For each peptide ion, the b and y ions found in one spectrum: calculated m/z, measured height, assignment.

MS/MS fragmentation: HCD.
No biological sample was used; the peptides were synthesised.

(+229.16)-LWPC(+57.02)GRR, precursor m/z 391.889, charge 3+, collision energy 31
[166.114, 4] (y2(2+))
[175.119, 91] (y1)
[194.624, 13] (y3(2+))
[323.166, 40] (y5(2+))
[343.254, 92] (b1)
[388.242, 11] (y3)
[416.206, 39] (y6(2+))
[500.273, 15] (b6(2+))
[529.334, 100] (b2)
[548.272, 13] (y4)
[645.325, 29] (y5)
[786.417, 5] (b4)

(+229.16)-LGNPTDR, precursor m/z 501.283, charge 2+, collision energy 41
[175.119, 100] (y1)
[290.146, 3] (y2)
[343.254, 14] (b1)
[400.276, 19] (b2)
[488.246, 16] (y4)
[514.319, 62] (b3)
[602.289, 4] (y5)
[611.371, 4] (b4)
[659.311, 21] (y6)
[712.419, 5] (b5)
[827.446, 21] (b6)

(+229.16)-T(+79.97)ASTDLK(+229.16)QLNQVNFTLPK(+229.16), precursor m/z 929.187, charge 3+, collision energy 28
[376.276, 17] (y1)
[411.184, 20] (b1)
[473.328, 100] (y2)
[482.221, 4] (b2)
[586.413, 15] (y3)
[588.353, 9] (y8(2+))
[628.339, 7] (b7(2+))
[687.460, 15] (y4)
[692.368, 12] (b8(2+))
[748.910, 14] (b9(2+))
[785.328, 17] (b5)
[805.931, 14] (b10(2+))
[869.961, 21] (b11(2+))
[919.495, 40] (b12(2+))
[944.575, 5] (y12(2+))
[948.572, 31] (y6)
[976.516, 9] (b13(2+))
[1001.117, 32] (y13(2+))
[1047.640, 8] (y7)
[1050.051, 13] (b14(2+))
[1109.154, 5] (y15(2+))
[1152.670, 8] (y16(2+))
[1157.116, 11] (b16(2+))
[1188.189, 21] (y17(2+))
[1289.741, 8] (y9)

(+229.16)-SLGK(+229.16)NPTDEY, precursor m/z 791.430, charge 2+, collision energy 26
[317.202, 5] (b1)
[430.286, 4] (b2)
[479.808, 12] (b5(2+))
[487.308, 1] (b3)
[528.334, 1] (b6(2+))
[578.858, 10] (b7(2+))
[624.251, 4] (y5)
[636.372, 100] (b8(2+))
[700.893, 27] (b9(2+))
[844.566, 1] (b4)
[958.609, 3] (b5)

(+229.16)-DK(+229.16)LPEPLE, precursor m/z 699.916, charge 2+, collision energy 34
[148.060, 2] (y1)
[261.145, 10] (y2)
[345.197, 15] (b1)
[358.197, 37] (y3)
[456.800, 12] (b4(2+))
[521.321, 100] (b5(2+))
[569.847, 37] (b6(2+))
[584.293, 4] (y5)
[626.389, 23] (b7(2+))
[702.455, 6] (b2)
[815.539, 8] (b3)
[1041.635, 10] (b5)
[1054.635, 2] (y7)

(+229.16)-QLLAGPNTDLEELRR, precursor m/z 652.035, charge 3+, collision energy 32
[175.119, 38] (y1)
[222.656, 12] (y3(2+))
[287.177, 12] (y4(2+))
[358.229, 25] (b1)
[408.240, 100] (y6(2+))
[471.313, 25] (b2)
[584.397, 38] (b3)
[650.336, 12] (y11(2+))
[655.434, 38] (b4)
[685.855, 12] (y12(2+))
[712.456, 50] (b5)
[742.397, 12] (y13(2+))
[798.939, 25] (y14(2+))
[890.494, 38] (b14(2+))
[1139.626, 25] (b9)